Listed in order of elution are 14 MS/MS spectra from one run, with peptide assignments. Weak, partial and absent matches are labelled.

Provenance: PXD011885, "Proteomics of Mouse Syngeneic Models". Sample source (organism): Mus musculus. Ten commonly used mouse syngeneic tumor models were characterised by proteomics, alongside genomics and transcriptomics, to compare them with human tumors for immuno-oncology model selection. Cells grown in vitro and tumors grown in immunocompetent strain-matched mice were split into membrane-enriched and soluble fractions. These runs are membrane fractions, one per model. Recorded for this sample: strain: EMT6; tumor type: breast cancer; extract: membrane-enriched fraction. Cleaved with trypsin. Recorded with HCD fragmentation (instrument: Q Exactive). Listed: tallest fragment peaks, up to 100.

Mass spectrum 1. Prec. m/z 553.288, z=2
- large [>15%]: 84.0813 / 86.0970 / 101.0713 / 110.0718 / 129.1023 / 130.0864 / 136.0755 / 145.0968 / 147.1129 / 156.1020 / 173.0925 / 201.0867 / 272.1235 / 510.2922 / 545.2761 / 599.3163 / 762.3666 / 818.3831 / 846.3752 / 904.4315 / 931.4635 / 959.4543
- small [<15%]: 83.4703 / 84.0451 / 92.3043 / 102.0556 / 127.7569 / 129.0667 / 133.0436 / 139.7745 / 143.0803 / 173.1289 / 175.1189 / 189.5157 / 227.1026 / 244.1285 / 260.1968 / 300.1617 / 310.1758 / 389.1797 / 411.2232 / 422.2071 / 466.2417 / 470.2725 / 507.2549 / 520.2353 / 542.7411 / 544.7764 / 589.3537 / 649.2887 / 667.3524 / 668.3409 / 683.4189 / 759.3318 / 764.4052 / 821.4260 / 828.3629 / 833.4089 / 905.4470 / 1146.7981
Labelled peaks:
147.11	y1 +K
260.20	y2 +L
507.25	y4 +C(+57.02)S
470.27	b4
599.32	b5 +E
300.16	b5 2+
846.38	b7 +C(+57.02)S
959.45	b8 +L
129.10	y1-H2O
130.09	y1-NH3
931.46	y8-H2O
828.36	b7-H2O
818.38	a7
544.78	precursor-NH3 2+
84.05	immonium E-H2O
84.08	immonium K-NH3
86.10	immonium L/I
102.06	immonium E
133.04	immonium C(cam)
Top candidate: REALEC(+57.02)SLK - confident
Matched intensity: 51%; Residues the ladder does not order: R1-L4, C6-S7

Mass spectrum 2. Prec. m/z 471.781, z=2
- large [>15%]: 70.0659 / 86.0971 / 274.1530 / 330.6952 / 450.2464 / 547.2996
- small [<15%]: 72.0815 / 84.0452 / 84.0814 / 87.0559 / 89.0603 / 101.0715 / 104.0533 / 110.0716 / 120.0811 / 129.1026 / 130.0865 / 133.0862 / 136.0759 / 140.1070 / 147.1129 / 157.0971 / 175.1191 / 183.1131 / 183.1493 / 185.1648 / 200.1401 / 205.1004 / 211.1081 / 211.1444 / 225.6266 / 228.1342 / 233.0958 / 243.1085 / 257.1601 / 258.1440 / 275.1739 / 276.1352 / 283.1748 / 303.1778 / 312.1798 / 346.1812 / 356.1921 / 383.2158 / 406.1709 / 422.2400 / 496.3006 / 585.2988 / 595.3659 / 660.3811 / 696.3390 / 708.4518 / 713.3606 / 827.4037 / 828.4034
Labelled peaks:
175.12	y1 +R
450.25	y3 +QF
660.38	y5 +PI
330.70	y5 2+
283.17	b3 +KGP
183.15	internal PI-CO
211.14	internal PI
276.14	internal QF
70.07	immonium P
84.05	immonium Q-NH3
84.08	immonium K-NH3
86.10	immonium L/I
101.07	immonium Q
120.08	immonium F
Top candidate: KGPPIQFR - unlikely
Probable co-eluting peptide: LNQYFQK [z=2] - y1 147.11, b2 228.13, y2 275.17, b3 356.19, y3 422.24, y5 713.36, y6 827.40

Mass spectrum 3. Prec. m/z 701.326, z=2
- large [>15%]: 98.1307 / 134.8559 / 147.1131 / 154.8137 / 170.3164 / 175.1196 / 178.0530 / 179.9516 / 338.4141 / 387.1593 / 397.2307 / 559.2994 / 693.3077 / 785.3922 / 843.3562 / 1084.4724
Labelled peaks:
175.12	y1 +R
559.30	y4 +PWT
785.39	y6 +PE
387.16	b3 +RDD
843.36	b7
Top candidate: RDDTEPEPWTR - probable
Matched intensity: 53%; Residues the ladder does not order: R1-D3, T4-E5, P6-E7, P8-T10

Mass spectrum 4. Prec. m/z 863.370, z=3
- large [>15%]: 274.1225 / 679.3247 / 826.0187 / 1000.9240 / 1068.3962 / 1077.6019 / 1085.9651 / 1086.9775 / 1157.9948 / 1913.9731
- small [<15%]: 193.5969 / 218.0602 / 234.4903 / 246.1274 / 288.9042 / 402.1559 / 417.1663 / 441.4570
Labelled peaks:
679.32	y7
1000.92	y18 2+
1085.97	y20 2+ +GL
1157.99	y22 2+ +GS
274.12	b2 +IC(+57.02)
246.13	a2
218.06	internal C(+57.02)G
Top candidate: IC(+57.02)GSGLNSDMMENNKEEGASTSEK - possible

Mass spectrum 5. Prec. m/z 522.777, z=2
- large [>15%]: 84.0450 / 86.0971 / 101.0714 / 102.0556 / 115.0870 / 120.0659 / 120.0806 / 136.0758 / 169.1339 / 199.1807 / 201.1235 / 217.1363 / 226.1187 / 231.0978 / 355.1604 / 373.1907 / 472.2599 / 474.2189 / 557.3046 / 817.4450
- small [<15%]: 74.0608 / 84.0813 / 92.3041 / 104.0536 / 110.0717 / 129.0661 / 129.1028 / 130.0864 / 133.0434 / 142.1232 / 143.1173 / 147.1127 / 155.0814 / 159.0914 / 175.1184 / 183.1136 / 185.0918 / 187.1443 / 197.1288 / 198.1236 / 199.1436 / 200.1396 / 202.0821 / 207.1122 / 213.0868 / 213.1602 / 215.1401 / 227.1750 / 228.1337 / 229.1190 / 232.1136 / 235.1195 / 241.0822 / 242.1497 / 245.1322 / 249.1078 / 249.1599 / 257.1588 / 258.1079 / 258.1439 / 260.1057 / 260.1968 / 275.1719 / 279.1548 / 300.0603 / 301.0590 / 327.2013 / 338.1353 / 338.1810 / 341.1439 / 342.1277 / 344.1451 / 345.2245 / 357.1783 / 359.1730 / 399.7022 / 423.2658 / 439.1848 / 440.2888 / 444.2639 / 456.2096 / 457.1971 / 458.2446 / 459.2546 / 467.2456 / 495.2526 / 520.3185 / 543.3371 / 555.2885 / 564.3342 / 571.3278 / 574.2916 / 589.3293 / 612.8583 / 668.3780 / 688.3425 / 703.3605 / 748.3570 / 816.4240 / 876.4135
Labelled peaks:
120.07	y1 +T
249.11	y2 +E
474.22	y4 +PQ
245.13	b2 +LM
373.19	b3 +Q
472.26	b4 +V
571.33	b5 +V
668.38	b6 +P
102.06	y1-H2O
231.10	y2-H2O
456.21	y4-H2O
457.20	y4-NH3
217.14	a2
444.26	a4
327.20	internal QVV
355.16	internal PQE
359.17	internal MQV
458.24	internal MQVV
74.06	immonium T
84.05	immonium E-H2O
86.10	immonium L/I
101.07	immonium Q
104.05	immonium M
Top candidate: LMQVVPQET - confident
Matched intensity: 44%; Residues the ladder does not order: L1-M2
Probable co-eluting peptide: DIDILNSAGK [z=2] - y1 147.11, b2 229.12, y3 275.17, b3 344.15, y6 589.33, y8 817.45

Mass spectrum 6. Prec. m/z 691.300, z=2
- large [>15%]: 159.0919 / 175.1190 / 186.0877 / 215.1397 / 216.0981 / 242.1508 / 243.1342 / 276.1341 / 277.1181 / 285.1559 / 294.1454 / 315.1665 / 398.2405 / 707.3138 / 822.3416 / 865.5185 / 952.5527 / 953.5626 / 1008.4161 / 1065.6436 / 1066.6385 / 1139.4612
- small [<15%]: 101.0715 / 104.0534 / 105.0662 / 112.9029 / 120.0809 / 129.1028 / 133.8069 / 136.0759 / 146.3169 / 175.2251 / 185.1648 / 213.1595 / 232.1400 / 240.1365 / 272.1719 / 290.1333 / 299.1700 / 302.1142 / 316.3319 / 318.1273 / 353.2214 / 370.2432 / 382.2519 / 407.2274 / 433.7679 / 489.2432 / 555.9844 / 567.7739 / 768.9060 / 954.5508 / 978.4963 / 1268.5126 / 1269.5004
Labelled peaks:
175.12	y1 +R
232.14	y2 +G
489.24	y4 +QE
707.31	y6 +SM
822.34	y7 +D
1008.42	y8 +W
1139.46	y9 +M
1268.51	y10 +E
243.13	b2 +IE
215.14	a2
101.07	immonium Q
104.05	immonium M
159.09	immonium W
Top candidate: IEMWDSMQEGR - confident
Matched intensity: 37%; Residues the ladder does not order: S6-M7, Q8-E9

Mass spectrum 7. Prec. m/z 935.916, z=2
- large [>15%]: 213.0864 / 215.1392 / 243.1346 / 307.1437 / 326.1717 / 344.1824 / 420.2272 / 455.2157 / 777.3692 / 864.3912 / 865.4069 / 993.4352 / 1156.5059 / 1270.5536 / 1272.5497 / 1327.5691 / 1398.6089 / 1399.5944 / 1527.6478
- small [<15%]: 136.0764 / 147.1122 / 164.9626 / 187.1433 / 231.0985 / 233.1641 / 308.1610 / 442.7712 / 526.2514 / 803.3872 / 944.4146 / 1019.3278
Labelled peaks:
147.11	y1 +K
307.14	y2 +C(+57.02)
420.23	y3 +L
777.37	y6 +PME
864.39	y7 +S
993.44	y8 +E
1156.51	y9 +Y
1270.55	y10 +N
1327.57	y11 +G
1398.61	y12 +A
1527.65	y13 +E
231.10	b2 +ET
344.18	b3 +L
213.09	b2-H2O
326.17	b3-H2O
455.22	b4-H2O
526.25	b5-H2O
187.14	internal TL-CO
215.14	internal TL
243.13	internal LE
136.08	immonium Y
Top candidate: ETLEAGNYESPMELC(+57.02)K - confident
Matched intensity: 83%; Residues the ladder does not order: E1-T2, P11-E13

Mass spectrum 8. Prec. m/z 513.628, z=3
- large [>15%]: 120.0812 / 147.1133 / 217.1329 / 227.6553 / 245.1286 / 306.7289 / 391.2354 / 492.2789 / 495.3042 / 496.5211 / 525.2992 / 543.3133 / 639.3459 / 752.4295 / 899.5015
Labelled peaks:
147.11	y1 +K
391.24	y3 +PF
492.28	y4 +T
639.35	y5 +F
752.43	y6 +L
899.50	y7 +F
543.31	b5
525.30	b5-H2O
217.13	internal PF-CO
245.13	internal PF
120.08	immonium F
Top candidate: KEATLPFLFTPFK - confident
Matched intensity: 87%; Residues the ladder does not order: K1-L5, P11-F12

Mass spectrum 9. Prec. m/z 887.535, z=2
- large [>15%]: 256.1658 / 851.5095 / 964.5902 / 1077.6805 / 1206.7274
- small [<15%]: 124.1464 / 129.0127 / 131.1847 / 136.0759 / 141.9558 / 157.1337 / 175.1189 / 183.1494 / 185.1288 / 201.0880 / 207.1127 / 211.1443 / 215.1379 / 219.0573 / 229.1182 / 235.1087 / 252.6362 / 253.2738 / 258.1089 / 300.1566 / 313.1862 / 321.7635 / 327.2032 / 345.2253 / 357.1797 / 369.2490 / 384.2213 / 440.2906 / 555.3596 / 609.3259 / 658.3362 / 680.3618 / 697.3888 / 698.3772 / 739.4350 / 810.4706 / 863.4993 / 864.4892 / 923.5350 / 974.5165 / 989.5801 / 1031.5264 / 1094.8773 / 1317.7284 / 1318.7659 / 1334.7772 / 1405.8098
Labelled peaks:
175.12	y1 +R
345.23	y3 +AV
555.36	y5 +PI
851.51	y8 +PQA
964.59	y9 +L
1077.68	y10 +I
1206.73	y11 +E
1334.78	y12 +Q
1405.81	y13 +A
185.13	b2 +AL
256.17	b3 +A
369.25	b4 +L
440.29	b5 +A
697.39	b7 +QE
810.47	b8 +I
680.36	b7-NH3
157.13	a2
183.15	internal LP-CO
211.14	internal LP
258.11	internal QE
313.19	internal LAQ
384.22	internal ALAQ
Top candidate: ALALAQEILPQAPIAVR - confident
Matched intensity: 73%; Residues the ladder does not order: A1-L2, P10-A12, P13-I14, A15-V16

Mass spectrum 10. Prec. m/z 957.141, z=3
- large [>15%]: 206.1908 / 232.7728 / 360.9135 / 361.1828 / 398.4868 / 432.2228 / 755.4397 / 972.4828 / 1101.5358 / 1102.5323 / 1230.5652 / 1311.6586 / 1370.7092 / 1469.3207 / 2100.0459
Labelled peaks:
361.18	y3 +GER
432.22	y4 +A
755.44	y7 +PLL
972.48	y9 +GC(+57.02)
1101.54	y10 +E
1311.66	y12 +PI
1230.57	b13
1102.53	y10 isotope
Top candidate: GPVPSTSGLSSEMLASGPIEGC(+57.02)PLLAGER - probable
Matched intensity: 71%; Residues the ladder does not order: G1-M13, L14-G17, P18-I19, G21-C22, P23-L25, G27-R29

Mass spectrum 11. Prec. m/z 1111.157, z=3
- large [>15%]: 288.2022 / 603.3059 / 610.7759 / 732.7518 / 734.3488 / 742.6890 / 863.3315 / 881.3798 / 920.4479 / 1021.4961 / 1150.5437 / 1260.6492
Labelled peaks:
288.20	y2 +IR
603.31	y5 +AED
734.35	y6 +M
920.45	y8 +SV
1021.50	y9 +T
1150.54	y10 +E
Top candidate: VSGYDIQEIDGTEEGEQAEMETSVMAEDIR - possible

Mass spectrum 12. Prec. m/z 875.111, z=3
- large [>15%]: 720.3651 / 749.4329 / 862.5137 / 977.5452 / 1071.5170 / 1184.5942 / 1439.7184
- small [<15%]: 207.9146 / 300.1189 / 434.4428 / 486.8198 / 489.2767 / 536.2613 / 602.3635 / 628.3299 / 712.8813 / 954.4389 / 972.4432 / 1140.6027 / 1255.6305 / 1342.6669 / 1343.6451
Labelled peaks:
489.28	y4
602.36	y5 +I
749.43	y6 +F
862.51	y7 +L
977.55	y8 +D
1140.60	y9 +Y
1255.63	y10 +D
1342.67	y11 +S
1439.72	y12 +P
720.37	y12 2+
628.33	b6
972.44	b9 +PC(+57.02)S
1071.52	b10 +V
536.26	b10 2+
1184.59	b11 +L
954.44	b9-H2O
300.12	internal PSD
Top candidate: GVLDKDPC(+57.02)SVLPSDYDLFINLSR - confident
Matched intensity: 93%; Residues the ladder does not order: G1-D6, P7-S9, N20-R23

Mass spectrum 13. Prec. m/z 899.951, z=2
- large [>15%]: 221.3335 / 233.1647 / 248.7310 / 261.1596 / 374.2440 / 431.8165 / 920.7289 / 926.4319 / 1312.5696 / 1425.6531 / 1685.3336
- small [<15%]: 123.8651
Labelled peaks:
926.43	y8
1312.57	y12
1425.65	y13 +L
261.16	b2 +FL
374.24	b3 +I
233.16	a2
Top candidate: FLILGDVDGLMDEFSK - probable
Matched intensity: 75%; Residues the ladder does not order: F1-L2, G5-D8, G9-K16

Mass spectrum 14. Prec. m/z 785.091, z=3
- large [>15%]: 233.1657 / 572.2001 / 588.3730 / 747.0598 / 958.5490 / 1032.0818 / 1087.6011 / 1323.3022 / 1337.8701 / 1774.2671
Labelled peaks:
588.37	y5
958.55	y8 +EQL
1087.60	y9 +E
233.17	a2
Top candidate: LFELLSYAESIEEQLNTLLK - possible